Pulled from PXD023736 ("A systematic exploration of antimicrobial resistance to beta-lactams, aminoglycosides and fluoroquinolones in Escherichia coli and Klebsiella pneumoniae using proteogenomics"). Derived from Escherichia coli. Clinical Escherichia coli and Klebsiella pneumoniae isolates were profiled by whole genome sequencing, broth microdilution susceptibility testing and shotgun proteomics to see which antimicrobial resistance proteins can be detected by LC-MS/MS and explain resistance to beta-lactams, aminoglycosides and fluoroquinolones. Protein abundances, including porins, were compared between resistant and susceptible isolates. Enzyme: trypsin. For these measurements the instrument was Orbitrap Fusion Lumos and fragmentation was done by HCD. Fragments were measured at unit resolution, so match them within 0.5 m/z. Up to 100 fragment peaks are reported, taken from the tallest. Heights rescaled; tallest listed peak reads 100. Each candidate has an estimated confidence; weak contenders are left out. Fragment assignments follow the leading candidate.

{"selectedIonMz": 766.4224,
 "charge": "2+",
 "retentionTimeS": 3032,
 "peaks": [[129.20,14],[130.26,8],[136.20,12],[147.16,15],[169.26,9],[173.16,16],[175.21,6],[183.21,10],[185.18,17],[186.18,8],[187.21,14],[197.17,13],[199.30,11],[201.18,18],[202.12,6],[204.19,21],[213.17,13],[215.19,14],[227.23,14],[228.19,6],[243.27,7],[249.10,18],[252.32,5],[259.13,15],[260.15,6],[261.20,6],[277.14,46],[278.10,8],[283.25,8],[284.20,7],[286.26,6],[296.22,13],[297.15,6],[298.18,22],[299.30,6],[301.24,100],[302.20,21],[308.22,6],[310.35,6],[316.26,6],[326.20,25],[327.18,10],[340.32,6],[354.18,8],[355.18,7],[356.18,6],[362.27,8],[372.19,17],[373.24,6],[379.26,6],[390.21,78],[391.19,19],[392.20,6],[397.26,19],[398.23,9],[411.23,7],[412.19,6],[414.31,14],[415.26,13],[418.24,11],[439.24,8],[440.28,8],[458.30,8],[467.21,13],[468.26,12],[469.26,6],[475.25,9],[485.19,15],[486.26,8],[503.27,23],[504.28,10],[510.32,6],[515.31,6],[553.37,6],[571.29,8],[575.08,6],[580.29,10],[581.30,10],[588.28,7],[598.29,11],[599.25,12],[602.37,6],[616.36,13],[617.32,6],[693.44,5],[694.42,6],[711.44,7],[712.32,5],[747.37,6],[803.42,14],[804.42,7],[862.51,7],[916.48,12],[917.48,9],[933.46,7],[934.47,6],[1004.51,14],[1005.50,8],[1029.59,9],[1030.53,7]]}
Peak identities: 147.16: y1 | 204.19: y2 | 301.24: y3 | 414.31: y4 | 515.31: y5 | 602.37: y6 | 803.42: y8 | 916.48: y9 | 1029.59: y10 | 277.14: b2 | 390.21: b3 | 503.27: b4 | 616.36: b5 | 129.20: y1-18 | 283.25: y3-18 | 397.26: y4-17 | 259.13: b2-18 | 372.19: b3-18 | 485.19: b4-18 | 598.29: b5-18 | 711.44: b6-18 | 249.10: a2 | 362.27: a3 | 475.25: a4 | 588.28: a5 | 373.24: b3-18 M+1 | 391.19: b3 M+1 | 504.28: b4 M+1 | 617.32: b5 M+1 | 804.42: y8 M+1 | 917.48: y9 M+1 | 1030.53: y10 M+1
Possible identities:
* M[+15.9949]ELLLLSNSTLPGK [confident]
PTMs: oxidation on M1
Precursor error: -1.6 ppm
Backbone bonds with an ion: 11 of 13
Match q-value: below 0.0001
Protein's organism: Escherichia coli
Neutral mass: 1530.830 Da